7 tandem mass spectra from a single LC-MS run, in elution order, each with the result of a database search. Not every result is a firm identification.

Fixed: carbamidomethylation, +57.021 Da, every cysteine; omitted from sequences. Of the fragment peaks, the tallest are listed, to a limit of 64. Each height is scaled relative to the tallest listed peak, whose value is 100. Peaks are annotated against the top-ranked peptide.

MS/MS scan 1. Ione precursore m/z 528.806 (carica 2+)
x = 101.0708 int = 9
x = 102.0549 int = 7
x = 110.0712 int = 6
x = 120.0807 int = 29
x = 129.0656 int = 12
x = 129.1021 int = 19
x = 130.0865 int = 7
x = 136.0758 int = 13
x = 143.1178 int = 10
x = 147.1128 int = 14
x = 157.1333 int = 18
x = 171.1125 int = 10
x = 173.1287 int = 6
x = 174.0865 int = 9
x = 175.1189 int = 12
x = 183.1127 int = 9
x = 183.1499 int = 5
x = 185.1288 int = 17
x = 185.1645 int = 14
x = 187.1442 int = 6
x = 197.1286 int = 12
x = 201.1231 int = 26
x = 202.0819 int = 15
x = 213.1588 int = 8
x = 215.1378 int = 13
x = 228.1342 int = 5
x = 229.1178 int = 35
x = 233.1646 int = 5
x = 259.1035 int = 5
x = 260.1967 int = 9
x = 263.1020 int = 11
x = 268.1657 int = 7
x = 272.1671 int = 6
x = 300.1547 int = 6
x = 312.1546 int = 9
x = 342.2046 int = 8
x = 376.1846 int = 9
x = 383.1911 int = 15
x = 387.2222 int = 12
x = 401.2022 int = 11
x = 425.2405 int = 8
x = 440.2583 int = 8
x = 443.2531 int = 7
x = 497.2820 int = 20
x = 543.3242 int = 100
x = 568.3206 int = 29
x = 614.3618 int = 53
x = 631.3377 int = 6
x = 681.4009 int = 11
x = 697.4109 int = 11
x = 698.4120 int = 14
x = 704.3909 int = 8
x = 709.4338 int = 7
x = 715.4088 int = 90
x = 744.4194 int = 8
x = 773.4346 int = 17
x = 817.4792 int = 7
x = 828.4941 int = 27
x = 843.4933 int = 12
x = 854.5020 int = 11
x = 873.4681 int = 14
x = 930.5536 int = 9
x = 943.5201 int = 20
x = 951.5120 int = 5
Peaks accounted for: 175.1189 -> y1; 543.3242 -> y5; 272.1671 -> y5++; 614.3618 -> y6; 715.4088 -> y7; 828.4941 -> y8; 943.5201 -> y9; 229.1178 -> b2; 342.2046 -> b3; 443.2531 -> b4; 425.2405 -> b4-H2O; 201.1231 -> a2; 187.1442 -> int(IT-CO); 197.1286 -> int(IT-H2O); 215.1378 -> int(IT); 401.2022 -> int(DITA)
Peptide call: LDITAPLTGR (prob. 99%)
Molecular formula: C46H81N13O15 | Precursor neutral mass: 1055.597 Da

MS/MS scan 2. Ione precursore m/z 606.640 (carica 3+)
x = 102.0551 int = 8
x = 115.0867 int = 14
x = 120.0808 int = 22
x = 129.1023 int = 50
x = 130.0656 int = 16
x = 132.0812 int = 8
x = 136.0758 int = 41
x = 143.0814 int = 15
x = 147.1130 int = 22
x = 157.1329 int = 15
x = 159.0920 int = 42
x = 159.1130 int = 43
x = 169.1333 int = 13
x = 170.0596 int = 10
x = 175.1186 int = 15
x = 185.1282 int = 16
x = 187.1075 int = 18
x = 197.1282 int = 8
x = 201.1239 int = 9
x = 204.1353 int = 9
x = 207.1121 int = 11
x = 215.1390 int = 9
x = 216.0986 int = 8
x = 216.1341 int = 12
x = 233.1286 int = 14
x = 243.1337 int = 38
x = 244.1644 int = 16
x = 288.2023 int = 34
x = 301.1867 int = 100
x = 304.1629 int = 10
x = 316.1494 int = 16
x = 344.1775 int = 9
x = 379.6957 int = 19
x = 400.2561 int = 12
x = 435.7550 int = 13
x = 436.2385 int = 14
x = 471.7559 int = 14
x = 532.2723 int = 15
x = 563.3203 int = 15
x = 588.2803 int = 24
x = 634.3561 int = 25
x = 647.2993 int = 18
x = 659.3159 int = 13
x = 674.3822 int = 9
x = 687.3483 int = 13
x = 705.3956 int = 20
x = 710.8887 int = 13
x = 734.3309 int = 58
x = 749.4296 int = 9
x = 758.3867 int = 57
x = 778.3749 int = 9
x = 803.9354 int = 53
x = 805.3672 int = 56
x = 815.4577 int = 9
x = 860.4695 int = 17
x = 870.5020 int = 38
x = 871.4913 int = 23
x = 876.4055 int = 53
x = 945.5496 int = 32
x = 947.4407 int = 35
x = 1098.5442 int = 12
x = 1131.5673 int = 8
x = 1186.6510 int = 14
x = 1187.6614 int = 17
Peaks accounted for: 175.1186 -> y1; 288.2023 -> y2; 532.2723 -> y4; 647.2993 -> y5; 734.3309 -> y6; 805.3672 -> y7; 876.4055 -> y8; 947.4407 -> y9; 1131.5673 -> y11; 588.2803 -> b5; 687.3483 -> b6; 758.3867 -> b7; 102.0551 -> imm(E)
Peptide call: VCSQLVALAAASDEDIR (prob. 98%)
Molecular formula: C75H128N22O28S | Precursor neutral mass: 1816.898 Da
Looks chimeric with: SVEMSKPVPRPGILDIAAYVPGK (4+, m/z 606.84): 147.1130 -> y1; 187.1075 -> b2; 204.1353 -> y2; 301.1867 -> y3; 316.1494 -> b3; 400.2561 -> y4; 563.3203 -> y5; 634.3561 -> y6; 705.3956 -> y7

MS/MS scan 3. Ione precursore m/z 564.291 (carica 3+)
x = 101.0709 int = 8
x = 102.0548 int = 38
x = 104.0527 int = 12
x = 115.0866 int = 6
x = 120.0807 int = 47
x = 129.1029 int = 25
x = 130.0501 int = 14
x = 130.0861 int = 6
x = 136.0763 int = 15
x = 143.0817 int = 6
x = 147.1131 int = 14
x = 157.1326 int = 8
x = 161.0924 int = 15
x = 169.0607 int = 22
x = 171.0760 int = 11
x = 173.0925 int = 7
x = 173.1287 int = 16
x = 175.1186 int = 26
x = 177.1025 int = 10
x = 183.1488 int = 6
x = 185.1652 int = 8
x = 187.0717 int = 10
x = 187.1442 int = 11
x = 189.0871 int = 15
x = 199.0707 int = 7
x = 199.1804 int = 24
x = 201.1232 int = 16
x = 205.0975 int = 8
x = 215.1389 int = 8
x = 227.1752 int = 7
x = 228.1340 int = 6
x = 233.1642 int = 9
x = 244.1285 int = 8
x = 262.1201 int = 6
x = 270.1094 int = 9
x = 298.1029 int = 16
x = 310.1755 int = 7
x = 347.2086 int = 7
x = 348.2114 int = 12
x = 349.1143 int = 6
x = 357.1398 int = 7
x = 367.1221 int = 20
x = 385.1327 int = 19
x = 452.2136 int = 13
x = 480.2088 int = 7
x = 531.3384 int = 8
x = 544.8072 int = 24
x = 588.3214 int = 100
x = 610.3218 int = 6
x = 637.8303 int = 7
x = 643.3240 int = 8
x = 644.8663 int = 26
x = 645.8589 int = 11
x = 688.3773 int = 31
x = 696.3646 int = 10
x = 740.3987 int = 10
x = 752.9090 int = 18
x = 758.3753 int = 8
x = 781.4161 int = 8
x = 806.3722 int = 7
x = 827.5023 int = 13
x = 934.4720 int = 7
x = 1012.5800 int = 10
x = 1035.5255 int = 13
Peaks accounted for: 175.1186 -> y1; 531.3384 -> y4; 544.8072 -> y9++; 588.3214 -> y10++; 644.8663 -> y11++; 688.3773 -> y12++; 752.9090 -> y13++; 781.4161 -> y14++; 187.0717 -> b2; 758.3753 -> y6-NH3; 169.0607 -> b2-H2O; 298.1029 -> b3-H2O; 385.1327 -> b4-H2O; 102.0548 -> a1
Peptide call: EGESLSSLIEDSLRR (prob. 99%)
Molecular formula: C69H119N21O28 | Precursor neutral mass: 1689.851 Da

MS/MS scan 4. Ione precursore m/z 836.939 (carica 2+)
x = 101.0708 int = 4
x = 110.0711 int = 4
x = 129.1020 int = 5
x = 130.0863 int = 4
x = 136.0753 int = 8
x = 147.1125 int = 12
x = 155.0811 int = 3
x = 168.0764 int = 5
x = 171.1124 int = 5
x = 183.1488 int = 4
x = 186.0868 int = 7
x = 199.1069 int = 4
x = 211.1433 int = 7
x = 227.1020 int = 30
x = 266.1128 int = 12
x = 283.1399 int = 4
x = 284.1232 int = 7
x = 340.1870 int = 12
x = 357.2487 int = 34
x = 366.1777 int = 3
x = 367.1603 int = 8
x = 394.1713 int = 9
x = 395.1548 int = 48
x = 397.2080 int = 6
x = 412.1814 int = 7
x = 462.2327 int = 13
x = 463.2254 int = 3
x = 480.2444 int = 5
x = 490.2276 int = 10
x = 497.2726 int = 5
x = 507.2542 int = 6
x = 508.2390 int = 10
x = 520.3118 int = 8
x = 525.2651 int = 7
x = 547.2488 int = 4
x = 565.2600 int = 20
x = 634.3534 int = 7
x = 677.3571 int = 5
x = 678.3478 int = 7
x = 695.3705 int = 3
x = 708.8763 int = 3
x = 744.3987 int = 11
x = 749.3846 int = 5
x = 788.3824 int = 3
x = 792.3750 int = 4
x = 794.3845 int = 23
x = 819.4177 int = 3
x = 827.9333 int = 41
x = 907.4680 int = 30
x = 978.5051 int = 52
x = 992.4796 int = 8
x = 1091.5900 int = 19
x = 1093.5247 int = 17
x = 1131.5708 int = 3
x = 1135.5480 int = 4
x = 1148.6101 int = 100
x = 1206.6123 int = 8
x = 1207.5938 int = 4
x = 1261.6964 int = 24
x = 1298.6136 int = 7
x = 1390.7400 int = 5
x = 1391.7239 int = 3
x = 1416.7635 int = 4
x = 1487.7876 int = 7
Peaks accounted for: 147.1125 -> y1; 357.2487 -> y3; 520.3118 -> y4; 634.3534 -> y5; 794.3845 -> y6; 907.4680 -> y7; 978.5051 -> y8; 1091.5900 -> y9; 1148.6101 -> y10; 1261.6964 -> y11; 1390.7400 -> y12; 1487.7876 -> y13; 744.3987 -> y13++; 186.0868 -> b2; 283.1399 -> b3; 412.1814 -> b4; 525.2651 -> b5; 695.3705 -> b7; 129.1020 -> y1-H2O; 130.0863 -> y1-NH3; 168.0764 -> b2-H2O; 266.1128 -> b3-NH3; 394.1713 -> b4-H2O; 395.1548 -> b4-NH3; 507.2542 -> b5-H2O; 508.2390 -> b5-NH3; 565.2600 -> b6-NH3; 677.3571 -> b7-H2O; 678.3478 -> b7-NH3; 749.3846 -> b8-NH3; 1135.5480 -> b11-H2O; 1298.6136 -> b12-H2O; 101.0708 -> a1; 497.2726 -> a5; 827.9333 -> precursor-H2O++; 155.0811 -> int(GP); 171.1124 -> int(LG); 183.1488 -> int(PL-CO); 199.1069 -> int(PE-CO); 211.1433 -> int(PL); 227.1020 -> int(PE); 284.1232 -> int(GPE); 340.1870 -> int(PEL); 397.2080 -> int(GPEL); 136.0753 -> imm(Y)
Peptide call: QGPELGLALCNYPLK (prob. 99%)
Molecular formula: C75H121N19O22S | Precursor neutral mass: 1671.863 Da
Looks chimeric with: AANPLITGFNLAGEER (2+, m/z 836.94): 490.2276 -> y4; 788.3824 -> y7; 992.4796 -> y9; 1093.5247 -> y10; 1206.6123 -> y11

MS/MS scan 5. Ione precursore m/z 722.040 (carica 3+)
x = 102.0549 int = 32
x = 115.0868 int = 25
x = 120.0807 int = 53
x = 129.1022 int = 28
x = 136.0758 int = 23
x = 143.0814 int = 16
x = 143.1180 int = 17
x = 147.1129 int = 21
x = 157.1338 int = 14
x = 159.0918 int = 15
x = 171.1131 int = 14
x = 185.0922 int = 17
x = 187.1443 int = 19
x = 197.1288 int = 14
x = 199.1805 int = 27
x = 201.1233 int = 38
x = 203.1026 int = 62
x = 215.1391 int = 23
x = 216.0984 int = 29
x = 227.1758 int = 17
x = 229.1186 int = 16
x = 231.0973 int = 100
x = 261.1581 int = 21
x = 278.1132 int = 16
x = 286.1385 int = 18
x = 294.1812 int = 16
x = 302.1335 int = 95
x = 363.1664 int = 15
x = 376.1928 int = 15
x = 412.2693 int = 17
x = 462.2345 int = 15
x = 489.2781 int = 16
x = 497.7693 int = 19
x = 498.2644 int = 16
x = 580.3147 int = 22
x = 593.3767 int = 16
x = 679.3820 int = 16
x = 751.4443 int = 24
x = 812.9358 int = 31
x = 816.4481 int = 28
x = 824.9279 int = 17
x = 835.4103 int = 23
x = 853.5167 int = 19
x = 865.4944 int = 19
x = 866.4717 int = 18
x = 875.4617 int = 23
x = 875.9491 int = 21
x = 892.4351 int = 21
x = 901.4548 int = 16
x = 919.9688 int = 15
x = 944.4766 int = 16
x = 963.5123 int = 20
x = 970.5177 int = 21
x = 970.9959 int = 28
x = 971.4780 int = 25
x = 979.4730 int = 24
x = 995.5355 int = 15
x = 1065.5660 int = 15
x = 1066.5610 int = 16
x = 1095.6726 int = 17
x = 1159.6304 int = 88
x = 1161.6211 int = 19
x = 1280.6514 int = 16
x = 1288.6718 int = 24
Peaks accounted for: 147.1129 -> y1; 294.1812 -> y2; 197.1288 -> y3++; 679.3820 -> y6; 816.4481 -> y7; 963.5123 -> y8; 1159.6304 -> y10; 580.3147 -> y10++; 1288.6718 -> y11; 824.9279 -> y15++; 875.4617 -> y16++; 231.0973 -> b2; 302.1335 -> b3; 129.1022 -> y1-H2O; 498.2644 -> b5-H2O; 203.1026 -> a2; 216.0984 -> int(TGG); 363.1664 -> int(TGGF); 462.2345 -> int(QSVF); 102.0549 -> imm(E); 120.0807 -> imm(F)
Peptide call: TEALTGGFVEPVFHAQSVFK (prob. 99%)
Molecular formula: C101H150N24O29 | Precursor neutral mass: 2163.098 Da
Looks chimeric with: AALRPLENEAVDIGTLTTEIDNEEDKTAPHIVK (5+, m/z 721.38): 143.0814 -> b2; 412.2693 -> b4; 593.3767 -> y5; 751.4443 -> b7; 865.4944 -> b8; 1065.5660 -> b10

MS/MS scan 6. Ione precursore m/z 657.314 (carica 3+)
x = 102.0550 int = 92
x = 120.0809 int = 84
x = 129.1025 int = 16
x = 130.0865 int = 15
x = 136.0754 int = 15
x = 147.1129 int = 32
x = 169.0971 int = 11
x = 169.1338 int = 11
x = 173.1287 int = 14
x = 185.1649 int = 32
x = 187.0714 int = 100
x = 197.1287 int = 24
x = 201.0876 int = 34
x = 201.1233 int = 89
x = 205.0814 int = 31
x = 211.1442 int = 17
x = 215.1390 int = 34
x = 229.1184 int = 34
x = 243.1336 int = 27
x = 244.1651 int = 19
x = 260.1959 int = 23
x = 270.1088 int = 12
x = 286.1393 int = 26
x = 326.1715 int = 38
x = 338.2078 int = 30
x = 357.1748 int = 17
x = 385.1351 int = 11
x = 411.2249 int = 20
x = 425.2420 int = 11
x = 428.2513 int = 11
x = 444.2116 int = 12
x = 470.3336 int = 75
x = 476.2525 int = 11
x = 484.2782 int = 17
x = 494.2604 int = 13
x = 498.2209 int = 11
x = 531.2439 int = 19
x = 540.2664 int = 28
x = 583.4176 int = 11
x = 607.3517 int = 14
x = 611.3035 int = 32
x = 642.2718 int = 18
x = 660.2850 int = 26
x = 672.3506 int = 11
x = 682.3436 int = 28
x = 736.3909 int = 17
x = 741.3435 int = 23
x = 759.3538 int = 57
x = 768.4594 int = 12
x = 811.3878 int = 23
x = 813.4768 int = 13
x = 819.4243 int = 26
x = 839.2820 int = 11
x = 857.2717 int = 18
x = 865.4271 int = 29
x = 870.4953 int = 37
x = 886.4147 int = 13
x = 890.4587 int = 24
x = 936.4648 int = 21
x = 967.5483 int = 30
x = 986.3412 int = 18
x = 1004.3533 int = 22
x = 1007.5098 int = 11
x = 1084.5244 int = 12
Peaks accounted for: 205.0814 -> y2; 886.4147 -> y9; 229.1184 -> b2; 286.1393 -> b3; 357.1748 -> b4; 444.2116 -> b5; 531.2439 -> b6; 660.2850 -> b7; 759.3538 -> b8; 1084.5244 -> b11; 187.0714 -> y2-H2O; 642.2718 -> b7-H2O; 741.3435 -> b8-H2O; 201.1233 -> a2; 326.1715 -> int(EVP); 411.2249 -> int(EPAL); 425.2420 -> int(EVPV); 494.2604 -> int(PVEPA); 540.2664 -> int(PALEE); 611.3035 -> int(PALEEA); 102.0550 -> imm(E)
Peptide call: DLGASSEVPVEPALEEAAEG (prob. 90%)
Molecular formula: C83H132N20O35 | Precursor neutral mass: 1968.920 Da
Looks chimeric with: VTQVIGAVVDVAFEGELPK (3+, m/z 657.70): 147.1129 -> y1; 244.1651 -> y2; 428.2513 -> b4; 768.4594 -> b8; 819.4243 -> y7; 890.4587 -> y8

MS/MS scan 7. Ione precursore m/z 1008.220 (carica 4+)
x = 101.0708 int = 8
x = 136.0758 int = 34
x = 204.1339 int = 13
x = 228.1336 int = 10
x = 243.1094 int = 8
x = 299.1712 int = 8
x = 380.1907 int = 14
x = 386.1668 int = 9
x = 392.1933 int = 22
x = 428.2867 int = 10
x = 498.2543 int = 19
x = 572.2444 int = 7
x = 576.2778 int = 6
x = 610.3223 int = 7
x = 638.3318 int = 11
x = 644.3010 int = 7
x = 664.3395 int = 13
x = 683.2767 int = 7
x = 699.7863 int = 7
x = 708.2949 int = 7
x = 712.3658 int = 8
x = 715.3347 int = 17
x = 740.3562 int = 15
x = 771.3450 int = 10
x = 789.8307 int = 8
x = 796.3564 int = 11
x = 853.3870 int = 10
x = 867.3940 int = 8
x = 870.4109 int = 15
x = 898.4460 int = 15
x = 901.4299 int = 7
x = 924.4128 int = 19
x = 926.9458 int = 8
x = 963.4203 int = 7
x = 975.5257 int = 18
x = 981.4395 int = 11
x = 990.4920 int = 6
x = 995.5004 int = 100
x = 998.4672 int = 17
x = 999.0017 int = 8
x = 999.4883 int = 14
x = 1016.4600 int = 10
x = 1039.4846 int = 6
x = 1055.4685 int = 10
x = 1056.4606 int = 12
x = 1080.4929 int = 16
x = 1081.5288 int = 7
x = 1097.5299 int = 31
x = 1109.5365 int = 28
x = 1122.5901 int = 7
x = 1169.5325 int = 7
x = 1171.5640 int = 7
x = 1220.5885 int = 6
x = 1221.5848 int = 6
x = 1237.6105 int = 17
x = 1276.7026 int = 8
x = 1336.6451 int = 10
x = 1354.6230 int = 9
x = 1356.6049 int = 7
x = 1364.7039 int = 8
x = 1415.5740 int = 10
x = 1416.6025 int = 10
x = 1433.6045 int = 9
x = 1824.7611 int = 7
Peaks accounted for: 204.1339 -> y2; 392.1933 -> y4; 638.3318 -> y6; 898.4460 -> y8; 995.5004 -> y9; 498.2543 -> y9++; 1109.5365 -> y10; 1237.6105 -> y11; 901.4299 -> y16++; 1016.4600 -> y18++; 386.1668 -> b4; 572.2444 -> b5; 771.3450 -> b7; 870.4109 -> b8; 998.4672 -> b9; 1097.5299 -> b10; 683.2767 -> b6-NH3; 853.3870 -> b8-NH3; 981.4395 -> b9-NH3; 228.1336 -> int(VQ); 243.1094 -> int(QN); 299.1712 -> int(QAV); 380.1907 -> int(PPGQ); 644.3010 -> int(PPGQTY); 101.0708 -> imm(Q); 136.0758 -> imm(Y)
Peptide call: GDVNWQAVQVPPGQTYAWDDNSTYVQNPPYFVGMGK at M+1 (prob. 70%); else GDVNWQAVQVPPGQTYAWDDDSTYVQNPPYFVGMGK (prob. 20%)
The evidence is split between these peptides.
Precursor neutral mass: 4028.851 Da (M+1 peak)

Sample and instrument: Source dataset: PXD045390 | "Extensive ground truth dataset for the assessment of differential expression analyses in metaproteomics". Cleaved with trypsin. The instrument was Orbitrap Exploris 480, and the fragmentation method was HCD.